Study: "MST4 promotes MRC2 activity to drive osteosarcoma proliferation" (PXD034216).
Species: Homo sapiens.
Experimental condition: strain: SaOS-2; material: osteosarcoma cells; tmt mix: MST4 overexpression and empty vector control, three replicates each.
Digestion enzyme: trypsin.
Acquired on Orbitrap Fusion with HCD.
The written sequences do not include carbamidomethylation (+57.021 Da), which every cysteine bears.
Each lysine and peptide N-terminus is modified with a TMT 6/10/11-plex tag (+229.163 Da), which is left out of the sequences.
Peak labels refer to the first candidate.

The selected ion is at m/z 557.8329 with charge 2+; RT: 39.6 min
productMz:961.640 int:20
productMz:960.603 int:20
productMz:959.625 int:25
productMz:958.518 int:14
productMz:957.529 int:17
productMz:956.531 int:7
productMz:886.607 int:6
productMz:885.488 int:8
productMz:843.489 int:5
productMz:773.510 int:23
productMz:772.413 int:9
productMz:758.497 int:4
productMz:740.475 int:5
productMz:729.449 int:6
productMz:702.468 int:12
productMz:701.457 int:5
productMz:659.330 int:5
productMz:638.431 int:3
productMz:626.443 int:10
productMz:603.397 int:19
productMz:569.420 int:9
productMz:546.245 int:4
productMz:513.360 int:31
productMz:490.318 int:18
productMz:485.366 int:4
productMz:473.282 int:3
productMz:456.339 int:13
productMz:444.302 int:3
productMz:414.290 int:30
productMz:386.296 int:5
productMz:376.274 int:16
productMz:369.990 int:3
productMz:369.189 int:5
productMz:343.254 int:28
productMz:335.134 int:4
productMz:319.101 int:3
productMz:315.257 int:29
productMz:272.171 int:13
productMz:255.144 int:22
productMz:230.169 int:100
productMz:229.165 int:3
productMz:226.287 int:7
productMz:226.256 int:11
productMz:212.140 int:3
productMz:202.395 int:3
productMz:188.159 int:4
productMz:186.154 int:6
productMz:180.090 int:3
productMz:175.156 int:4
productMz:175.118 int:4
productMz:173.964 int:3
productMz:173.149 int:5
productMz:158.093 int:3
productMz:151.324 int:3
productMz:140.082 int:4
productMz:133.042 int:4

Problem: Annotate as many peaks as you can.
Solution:
* 133.04 = C(cam) immonium
* 158.09 = y1-NH3+
* 175.12 = y1+
* 230.17 = whole tag
* 255.14 = y2-NH3+
* 272.17 = y2+
* 315.26 = a1+
* 343.25 = b1+
* 369.19 = y3-NH3+
* 456.34 = b2+
* 546.25 = y4+
* 569.42 = b3+
* 659.33 = y5+
* 701.46 = a4+
* 729.45 = b4+
* 772.41 = y6+
* 843.49 = b5+

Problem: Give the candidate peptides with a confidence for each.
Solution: LLLCNPR
Confidence: very high, 99%
Other candidates: -

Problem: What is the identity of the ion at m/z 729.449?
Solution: mz=729.449; ion=b4+; description=the first 4 residues (LLLC), charge 1+

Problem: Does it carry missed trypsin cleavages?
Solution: None present.

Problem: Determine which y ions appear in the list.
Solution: y1, y2, y4, y5 and y6.